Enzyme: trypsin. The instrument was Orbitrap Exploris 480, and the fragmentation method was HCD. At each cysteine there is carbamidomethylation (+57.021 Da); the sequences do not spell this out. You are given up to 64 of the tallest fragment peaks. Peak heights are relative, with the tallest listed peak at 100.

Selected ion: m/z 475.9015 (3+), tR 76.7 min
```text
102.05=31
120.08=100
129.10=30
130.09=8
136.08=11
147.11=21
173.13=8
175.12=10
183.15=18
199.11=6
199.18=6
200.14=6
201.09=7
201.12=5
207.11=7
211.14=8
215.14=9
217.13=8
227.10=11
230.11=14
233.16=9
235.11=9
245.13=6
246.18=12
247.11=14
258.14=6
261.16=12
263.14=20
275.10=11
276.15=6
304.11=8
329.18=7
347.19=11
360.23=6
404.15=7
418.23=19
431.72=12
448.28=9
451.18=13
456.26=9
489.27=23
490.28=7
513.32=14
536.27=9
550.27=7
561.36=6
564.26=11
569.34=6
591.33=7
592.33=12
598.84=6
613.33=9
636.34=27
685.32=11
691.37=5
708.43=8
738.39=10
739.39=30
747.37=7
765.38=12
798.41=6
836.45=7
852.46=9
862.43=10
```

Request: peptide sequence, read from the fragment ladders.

The precursor m/z of 475.9015 at charge 3+ translates to a neutral mass of 1424.683 Da.

y series, C-terminal residue first, counted from water plus a proton (19.018):
y1 147.11: +128.09 = K
y2 276.15: +129.04 = E
y3 347.19: +71.04 = A
y4 418.23: +71.04 = A
y5 489.27: +71.04 = A
y6 636.34: +147.07 = F
y7 765.38: +129.04 = E
y8 862.43: +97.05 = P
Spacing between the final y ion and MH+: 563.26 = an open gap

b series, read from the N-terminus, beginning at a proton (1.007):
b2 235.11: +234.10 = a gap that could be A + Y, or F + S, or H + P
b4 451.18: +216.07 = a gap that could be D + T, or E + S
b5 564.26: +113.08 = L/I

From these steps alone: (234.10 Da)(216.07 Da)LPEFAAAEK. Each L may be isoleucine.

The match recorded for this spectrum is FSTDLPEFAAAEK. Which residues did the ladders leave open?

234.10 Da is FS, whose residues add up to 234.100.
216.07 Da is TD, whose residues add up to 216.075.
The peptide's calculated mass is 1424.682 Da.

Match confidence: near certain, 99%
Fragment matches: immonium E (102.05), immonium F (120.08), y1-H2O (129.10), y1-NH3 (130.09), y1 (147.11), a2 (207.11), b2 (235.11), y2-H2O (258.14), y2 (276.15), STD internal (304.11), y3-H2O (329.18), y3 (347.19), y4 (418.23), y8 2+ (431.72), b4 (451.18), y5 (489.27), a5 (536.27), b5 (564.26), y6 (636.34), y7-H2O (747.37), y7 (765.38), y8 (862.43)